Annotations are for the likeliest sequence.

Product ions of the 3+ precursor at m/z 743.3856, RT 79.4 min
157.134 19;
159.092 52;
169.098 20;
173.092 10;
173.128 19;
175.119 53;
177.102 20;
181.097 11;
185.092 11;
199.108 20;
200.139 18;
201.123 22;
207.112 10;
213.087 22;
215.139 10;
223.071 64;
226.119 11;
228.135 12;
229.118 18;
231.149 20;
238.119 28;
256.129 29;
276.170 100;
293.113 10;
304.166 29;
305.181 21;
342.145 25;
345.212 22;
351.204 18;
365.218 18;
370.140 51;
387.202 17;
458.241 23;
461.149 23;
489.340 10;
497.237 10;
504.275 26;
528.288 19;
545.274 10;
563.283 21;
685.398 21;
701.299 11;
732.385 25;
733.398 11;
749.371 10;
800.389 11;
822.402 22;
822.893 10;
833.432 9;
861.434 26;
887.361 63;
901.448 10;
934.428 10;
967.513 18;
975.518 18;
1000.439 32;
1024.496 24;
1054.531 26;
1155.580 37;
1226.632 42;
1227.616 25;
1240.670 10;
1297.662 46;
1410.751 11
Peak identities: 276.17 is a2; 1297.66 is y12; 1226.63 is y11; 1155.58 is y10; 304.17 is b2; 256.13 is ASP internal; 238.12 is ASP-H2O internal; 1054.53 is y9; 458.24 is b4-H2O; 563.28 is b5; 967.51 is y8; 387.20 is b3-H2O; 800.39 is b8-H2O; 1410.75 is y13; 733.40 is y6; 545.27 is b5-H2O; 489.34 is y4; 833.43 is y16²⁺
Peptide call: (cam)-VFTASPASIAATSFSEDTLKK - 0.70

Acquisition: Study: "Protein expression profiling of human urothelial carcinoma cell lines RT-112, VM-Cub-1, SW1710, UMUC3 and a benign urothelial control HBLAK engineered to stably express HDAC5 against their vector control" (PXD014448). The origin of the sample is Homo sapiens. Cleaved with trypsin. Instrument: Q Exactive (fragmentation by HCD).